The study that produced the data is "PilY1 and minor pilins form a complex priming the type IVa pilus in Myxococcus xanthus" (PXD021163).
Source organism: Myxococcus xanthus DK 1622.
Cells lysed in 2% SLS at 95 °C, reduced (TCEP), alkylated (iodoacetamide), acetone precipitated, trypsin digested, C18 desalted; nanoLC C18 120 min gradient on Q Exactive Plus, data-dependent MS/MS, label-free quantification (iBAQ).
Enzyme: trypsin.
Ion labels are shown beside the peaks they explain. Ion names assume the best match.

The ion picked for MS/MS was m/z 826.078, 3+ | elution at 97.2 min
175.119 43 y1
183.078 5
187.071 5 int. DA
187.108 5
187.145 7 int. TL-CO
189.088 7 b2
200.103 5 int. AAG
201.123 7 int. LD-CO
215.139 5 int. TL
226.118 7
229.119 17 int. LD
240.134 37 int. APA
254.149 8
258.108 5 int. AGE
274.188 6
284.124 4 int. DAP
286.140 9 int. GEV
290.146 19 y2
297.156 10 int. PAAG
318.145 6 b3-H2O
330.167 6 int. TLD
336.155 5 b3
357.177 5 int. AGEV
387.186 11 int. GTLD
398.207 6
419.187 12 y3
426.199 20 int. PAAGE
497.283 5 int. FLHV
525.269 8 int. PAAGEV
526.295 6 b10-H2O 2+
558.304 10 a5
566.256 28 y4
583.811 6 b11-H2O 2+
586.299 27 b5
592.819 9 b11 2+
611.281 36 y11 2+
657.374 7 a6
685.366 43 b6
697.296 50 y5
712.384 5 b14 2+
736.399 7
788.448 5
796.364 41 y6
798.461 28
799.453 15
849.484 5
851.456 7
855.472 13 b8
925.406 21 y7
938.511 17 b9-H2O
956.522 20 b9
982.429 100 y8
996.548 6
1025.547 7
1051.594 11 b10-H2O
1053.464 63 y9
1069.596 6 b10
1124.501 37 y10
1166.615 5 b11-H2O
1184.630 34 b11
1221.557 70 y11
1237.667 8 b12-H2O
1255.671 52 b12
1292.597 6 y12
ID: STFLHVLGTLDAPAAGEVMFEDR
P(correct): 99%
Calculated mass: 2475.2104 Da | Matched intensity: 89% | Backbone bonds with an ion: 19 of 22 | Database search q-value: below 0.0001 | Source protein: Lipoprotein-releasing system ATP-binding protein LolD (lolD, Q1D382) | Taxon: Myxococcus xanthus